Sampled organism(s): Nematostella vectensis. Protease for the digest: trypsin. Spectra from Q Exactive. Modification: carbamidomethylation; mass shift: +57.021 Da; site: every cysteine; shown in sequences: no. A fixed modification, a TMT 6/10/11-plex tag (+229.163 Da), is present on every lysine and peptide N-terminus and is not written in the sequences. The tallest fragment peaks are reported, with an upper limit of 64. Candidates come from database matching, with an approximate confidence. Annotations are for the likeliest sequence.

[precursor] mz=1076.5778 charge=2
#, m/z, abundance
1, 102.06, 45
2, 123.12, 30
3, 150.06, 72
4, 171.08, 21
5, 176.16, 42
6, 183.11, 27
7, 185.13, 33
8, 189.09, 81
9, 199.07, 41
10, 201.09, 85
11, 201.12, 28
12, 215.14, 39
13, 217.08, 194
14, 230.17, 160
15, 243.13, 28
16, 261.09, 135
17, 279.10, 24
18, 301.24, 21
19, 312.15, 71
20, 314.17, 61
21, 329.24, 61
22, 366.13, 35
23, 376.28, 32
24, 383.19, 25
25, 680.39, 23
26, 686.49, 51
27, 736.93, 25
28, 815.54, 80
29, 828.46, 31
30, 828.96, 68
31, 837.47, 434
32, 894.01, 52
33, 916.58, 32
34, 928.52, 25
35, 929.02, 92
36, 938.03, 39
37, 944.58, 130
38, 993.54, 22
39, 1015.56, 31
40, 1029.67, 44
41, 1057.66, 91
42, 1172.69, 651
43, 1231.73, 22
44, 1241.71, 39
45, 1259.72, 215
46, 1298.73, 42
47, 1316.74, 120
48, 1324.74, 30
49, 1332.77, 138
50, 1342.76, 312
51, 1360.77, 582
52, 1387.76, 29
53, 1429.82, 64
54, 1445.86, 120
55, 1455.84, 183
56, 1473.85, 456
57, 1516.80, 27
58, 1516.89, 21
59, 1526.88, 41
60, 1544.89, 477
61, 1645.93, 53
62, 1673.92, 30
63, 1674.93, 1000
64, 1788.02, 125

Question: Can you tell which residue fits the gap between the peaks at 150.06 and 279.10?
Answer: Subtraction gives 129.04, which matches the residue mass of glutamate (E) (129.04).

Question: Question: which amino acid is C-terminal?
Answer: Methionine (M)

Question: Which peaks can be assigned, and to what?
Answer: 150.06 [y1 +M] | 279.10 [y2 +E] | 366.13 [y3 +S] | 329.24 [b1 +V] | 686.49 [b2 +K] | 815.54 [b3 +E] | 944.58 [b4 +E] | 1057.66 [b5 +L] | 1172.69 [b6 +D] | 1259.72 [b7 +S] | 1360.77 [b8 +T] | 1473.85 [b9 +L] | 1544.89 [b10 +A] | 1673.92 [b11 +E] | 837.47 [b11(2+)] | 894.01 [b12(2+) +L] | 261.09 [y2-H2O] | 1241.71 [b7-H2O] | 1342.76 [b8-H2O] | 1455.84 [b9-H2O] | 1526.88 [b10-H2O] | 828.46 [b11-H2O(2+)] | 928.52 [b13-H2O(2+)] | 993.54 [b14-NH3(2+)] | 301.24 [a1] | 916.58 [a4] | 1029.67 [a5] | 1231.73 [a7] | 1332.77 [a8] | 1445.86 [a9] | 1516.89 [a10] | 1645.93 [a11] | 171.08 [internal ST-H2O] | 183.11 [internal LS-H2O] | 185.13 [internal LA] | 189.09 [internal ST] | 199.07 [internal SE-H2O] | 201.09 [internal AE] | 201.12 [internal LS] | 215.14 [internal TL] | 217.08 [internal SE] | 243.13 [internal EL] | 314.17 [internal LAE] | 102.06 [immonium E] | 230.17 [tag ion]

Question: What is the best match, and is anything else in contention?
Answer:
#1 VKEELDSTLAELSEM	0.99

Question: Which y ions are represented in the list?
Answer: y1, y2 and y3.